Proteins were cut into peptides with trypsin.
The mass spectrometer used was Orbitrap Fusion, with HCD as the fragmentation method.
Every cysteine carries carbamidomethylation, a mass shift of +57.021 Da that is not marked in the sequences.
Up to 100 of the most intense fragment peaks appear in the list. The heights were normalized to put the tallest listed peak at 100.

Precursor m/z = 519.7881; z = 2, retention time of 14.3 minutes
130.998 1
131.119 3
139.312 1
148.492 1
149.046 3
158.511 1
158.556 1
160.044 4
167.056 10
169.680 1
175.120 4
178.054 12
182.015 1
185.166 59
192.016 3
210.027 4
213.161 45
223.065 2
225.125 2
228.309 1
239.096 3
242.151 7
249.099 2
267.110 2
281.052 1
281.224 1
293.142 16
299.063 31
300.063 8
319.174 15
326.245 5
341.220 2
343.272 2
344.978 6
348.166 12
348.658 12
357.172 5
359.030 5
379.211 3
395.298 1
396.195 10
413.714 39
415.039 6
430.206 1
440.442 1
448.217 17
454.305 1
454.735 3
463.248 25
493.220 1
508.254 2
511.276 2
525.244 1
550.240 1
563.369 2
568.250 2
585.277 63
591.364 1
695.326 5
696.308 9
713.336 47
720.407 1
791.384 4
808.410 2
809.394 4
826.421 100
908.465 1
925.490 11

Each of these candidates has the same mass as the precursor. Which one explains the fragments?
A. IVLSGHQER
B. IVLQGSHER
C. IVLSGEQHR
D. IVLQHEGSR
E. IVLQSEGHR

The answer is D. Count of matched b and y ions: 9 for A, 12 for B, 9 for C, 16 for D and 12 for E.

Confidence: 99%
Assigned peaks: y1 = 175.12, a2 = 185.17, b2 = 213.16, LQ internal = 242.15, HE-H2O internal = 249.10, HE internal = 267.11, y5^2+ = 293.14, y3 = 319.17, b3 = 326.25, VLQ internal = 341.22, y6-H2O^2+ = 348.17, y6-NH3^2+ = 348.66, y6^2+ = 357.17, LQH internal = 379.21, y7^2+ = 413.71, y4-H2O = 430.21, y4 = 448.22, b4 = 454.31, y8-NH3^2+ = 454.74, y8^2+ = 463.25, LQHE internal = 508.25, prec-NH3^2+ = 511.28, a5 = 563.37, y5-NH3 = 568.25, y5 = 585.28, b5 = 591.36, y6-H2O = 695.33, y6-NH3 = 696.31, y6 = 713.34, b6 = 720.41, y7-H2O = 808.41, y7-NH3 = 809.39, y7 = 826.42, y8-NH3 = 908.47, y8 = 925.49